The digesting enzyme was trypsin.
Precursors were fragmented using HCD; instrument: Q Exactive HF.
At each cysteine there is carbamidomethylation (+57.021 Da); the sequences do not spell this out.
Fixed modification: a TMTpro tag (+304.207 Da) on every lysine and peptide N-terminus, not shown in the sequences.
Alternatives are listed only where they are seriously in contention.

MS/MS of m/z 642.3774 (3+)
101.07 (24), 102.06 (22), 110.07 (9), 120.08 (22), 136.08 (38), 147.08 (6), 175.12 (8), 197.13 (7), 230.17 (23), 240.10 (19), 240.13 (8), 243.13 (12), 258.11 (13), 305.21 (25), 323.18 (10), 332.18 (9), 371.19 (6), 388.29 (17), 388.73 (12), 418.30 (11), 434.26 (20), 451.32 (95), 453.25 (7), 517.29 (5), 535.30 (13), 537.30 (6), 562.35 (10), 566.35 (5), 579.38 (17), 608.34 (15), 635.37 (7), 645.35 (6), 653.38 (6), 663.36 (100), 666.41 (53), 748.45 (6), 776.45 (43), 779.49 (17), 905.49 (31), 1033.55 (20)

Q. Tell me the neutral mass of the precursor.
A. It comes to 1924.110 Da, via (m/z − 1.00728) × 3.

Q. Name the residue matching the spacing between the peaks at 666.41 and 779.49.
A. gap=113.08; residue=leucine or isoleucine (L/I); residue mass=113.08

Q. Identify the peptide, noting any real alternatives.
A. {"ETQIEQLISQK": "firm"}

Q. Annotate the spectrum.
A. {"b3": 663.36, "y1": 451.32, "y3": 666.41, "b4": 776.45, "b5": 905.49, "intact tag": 305.21, "imm(Q)": 101.07, "imm(E)": 102.06, "b6": 1033.55, "b1": 434.26, "internal EQ-H2O": 240.10, "y2": 579.38, "y4": 779.49, "b2": 535.30, "internal EQ": 258.11, "internal IE": 243.13, "y2-NH3": 562.35, "a3": 635.37, "b3-H2O": 645.35, "internal QIE": 371.19, "a4": 748.45, "b2-H2O": 517.29}

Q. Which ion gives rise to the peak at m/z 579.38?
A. That peak, m/z 579.38, is y2: the last 2 residues (QK), charge 1+.